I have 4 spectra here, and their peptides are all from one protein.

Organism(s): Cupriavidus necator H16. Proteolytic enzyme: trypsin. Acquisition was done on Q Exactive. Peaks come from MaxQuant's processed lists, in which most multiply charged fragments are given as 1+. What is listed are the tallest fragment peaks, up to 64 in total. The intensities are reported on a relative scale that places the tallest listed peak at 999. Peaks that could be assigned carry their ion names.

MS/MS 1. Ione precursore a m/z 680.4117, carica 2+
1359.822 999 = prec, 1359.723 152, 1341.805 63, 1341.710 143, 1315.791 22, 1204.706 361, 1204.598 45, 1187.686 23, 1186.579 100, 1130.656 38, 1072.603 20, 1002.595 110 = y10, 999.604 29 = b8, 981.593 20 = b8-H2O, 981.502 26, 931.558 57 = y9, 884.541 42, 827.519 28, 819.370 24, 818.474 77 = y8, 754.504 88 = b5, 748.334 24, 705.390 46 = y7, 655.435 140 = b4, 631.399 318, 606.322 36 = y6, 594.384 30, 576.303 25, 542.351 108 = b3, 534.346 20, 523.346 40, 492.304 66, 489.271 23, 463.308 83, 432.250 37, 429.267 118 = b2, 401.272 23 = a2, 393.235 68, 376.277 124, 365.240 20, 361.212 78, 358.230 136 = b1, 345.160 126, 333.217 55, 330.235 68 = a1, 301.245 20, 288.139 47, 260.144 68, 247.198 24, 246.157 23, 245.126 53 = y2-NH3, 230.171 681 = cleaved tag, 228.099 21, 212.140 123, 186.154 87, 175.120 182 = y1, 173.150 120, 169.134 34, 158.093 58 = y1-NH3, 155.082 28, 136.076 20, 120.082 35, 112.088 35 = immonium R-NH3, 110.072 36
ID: (tmt)-QAILVSGTVSR
Assignment confidence: near certain
Alternatives: -

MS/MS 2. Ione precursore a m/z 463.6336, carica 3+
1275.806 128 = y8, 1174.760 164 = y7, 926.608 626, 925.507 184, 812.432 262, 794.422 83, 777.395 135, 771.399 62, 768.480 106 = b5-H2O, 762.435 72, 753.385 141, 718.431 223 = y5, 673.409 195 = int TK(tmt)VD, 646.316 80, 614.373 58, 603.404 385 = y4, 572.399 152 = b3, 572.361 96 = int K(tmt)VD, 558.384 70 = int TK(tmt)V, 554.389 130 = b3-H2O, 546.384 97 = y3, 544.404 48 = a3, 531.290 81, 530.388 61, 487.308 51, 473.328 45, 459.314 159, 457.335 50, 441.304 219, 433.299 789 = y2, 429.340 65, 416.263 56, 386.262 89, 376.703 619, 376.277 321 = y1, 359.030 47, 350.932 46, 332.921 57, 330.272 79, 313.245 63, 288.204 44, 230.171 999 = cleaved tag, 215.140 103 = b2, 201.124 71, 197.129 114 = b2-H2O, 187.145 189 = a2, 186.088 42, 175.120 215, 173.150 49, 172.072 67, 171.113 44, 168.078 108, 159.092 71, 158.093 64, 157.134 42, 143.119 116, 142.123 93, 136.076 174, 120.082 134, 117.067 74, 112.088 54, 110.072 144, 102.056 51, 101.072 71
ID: ITK(tmt)VDGLGK(tmt)
Assignment confidence: near certain
Alternatives: -

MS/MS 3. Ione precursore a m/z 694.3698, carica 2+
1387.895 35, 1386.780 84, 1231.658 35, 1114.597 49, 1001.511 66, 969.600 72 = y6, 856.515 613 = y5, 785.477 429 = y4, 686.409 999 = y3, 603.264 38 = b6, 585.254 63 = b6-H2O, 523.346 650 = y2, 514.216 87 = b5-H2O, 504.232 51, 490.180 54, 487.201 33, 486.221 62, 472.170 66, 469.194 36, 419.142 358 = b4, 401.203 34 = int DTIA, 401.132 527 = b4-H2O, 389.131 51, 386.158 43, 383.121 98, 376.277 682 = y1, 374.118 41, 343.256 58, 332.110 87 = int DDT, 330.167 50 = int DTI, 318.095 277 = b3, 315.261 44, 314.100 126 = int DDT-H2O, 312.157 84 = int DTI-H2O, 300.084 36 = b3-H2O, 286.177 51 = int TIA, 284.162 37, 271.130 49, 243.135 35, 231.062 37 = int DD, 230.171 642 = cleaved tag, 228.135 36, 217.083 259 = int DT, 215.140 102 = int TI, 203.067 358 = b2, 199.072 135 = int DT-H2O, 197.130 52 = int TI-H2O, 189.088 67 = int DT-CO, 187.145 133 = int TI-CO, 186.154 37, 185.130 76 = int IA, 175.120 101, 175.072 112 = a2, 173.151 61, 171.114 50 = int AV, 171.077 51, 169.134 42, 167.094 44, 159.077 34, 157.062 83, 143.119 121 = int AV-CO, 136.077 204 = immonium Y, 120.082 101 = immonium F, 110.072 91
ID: SDDTIAVYFK(tmt)
Assignment confidence: near certain
Alternatives: -

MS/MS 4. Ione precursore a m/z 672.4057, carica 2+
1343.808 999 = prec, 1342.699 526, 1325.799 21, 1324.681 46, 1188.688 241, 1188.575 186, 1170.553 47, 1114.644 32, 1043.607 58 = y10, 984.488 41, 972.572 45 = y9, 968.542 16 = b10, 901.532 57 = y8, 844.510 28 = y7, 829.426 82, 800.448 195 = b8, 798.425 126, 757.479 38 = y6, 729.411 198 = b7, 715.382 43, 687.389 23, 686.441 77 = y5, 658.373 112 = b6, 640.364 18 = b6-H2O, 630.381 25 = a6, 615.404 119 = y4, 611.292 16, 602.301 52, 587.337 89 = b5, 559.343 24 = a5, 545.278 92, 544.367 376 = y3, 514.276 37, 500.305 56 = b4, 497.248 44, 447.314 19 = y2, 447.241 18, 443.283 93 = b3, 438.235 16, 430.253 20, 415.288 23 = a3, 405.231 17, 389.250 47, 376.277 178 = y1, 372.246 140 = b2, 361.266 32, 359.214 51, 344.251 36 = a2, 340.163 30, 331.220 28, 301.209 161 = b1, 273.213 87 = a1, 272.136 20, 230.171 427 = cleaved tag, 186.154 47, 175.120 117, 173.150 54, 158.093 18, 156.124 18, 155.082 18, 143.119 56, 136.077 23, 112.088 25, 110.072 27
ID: (tmt)-AAAGSAAAPAK(tmt)
Assignment confidence: near certain
Alternatives: -

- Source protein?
  Hypothetical lipoprotein (H16_B2304, Q0JYT8).

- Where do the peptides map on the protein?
  QAILVSGTVSR (76-86), ITKVDGLGK (87-95), SDDTIAVYFK (96-105), AAAGSAAAPAK (176-186).

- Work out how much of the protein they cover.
  Sequence coverage is 20% (41 of 206 residues).